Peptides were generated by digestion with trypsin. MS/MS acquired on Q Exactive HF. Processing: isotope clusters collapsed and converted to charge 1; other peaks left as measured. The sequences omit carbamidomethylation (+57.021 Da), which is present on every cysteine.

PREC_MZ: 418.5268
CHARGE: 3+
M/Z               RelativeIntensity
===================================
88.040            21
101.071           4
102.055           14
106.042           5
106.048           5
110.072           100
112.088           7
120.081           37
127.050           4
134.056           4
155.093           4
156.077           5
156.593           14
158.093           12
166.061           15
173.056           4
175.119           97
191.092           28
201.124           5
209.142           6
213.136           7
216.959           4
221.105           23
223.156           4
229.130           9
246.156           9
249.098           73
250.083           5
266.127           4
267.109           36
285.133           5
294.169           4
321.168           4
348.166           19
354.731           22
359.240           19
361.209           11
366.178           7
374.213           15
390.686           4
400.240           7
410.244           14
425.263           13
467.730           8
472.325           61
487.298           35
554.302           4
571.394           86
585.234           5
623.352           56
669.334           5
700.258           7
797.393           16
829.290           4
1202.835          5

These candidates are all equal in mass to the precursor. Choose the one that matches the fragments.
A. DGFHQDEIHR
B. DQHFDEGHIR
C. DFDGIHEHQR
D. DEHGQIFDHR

Answer: A, DGFHQDEIHR.

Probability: 99%
Peak identities:
  110.07 immonium H
  175.12 y1
  120.08 immonium F
  88.04 a1
  797.39 y6
  102.06 immonium E
  156.59 y2^2
  425.26 y3
  158.09 y1-NH3
  467.73 y7^2
  112.09 immonium R-NH3
  213.14 y3^2
  669.33 y5
  173.06 b2
  390.69 y6-NH3^2
  101.07 immonium Q
  554.30 y4
  294.17 y2-H2O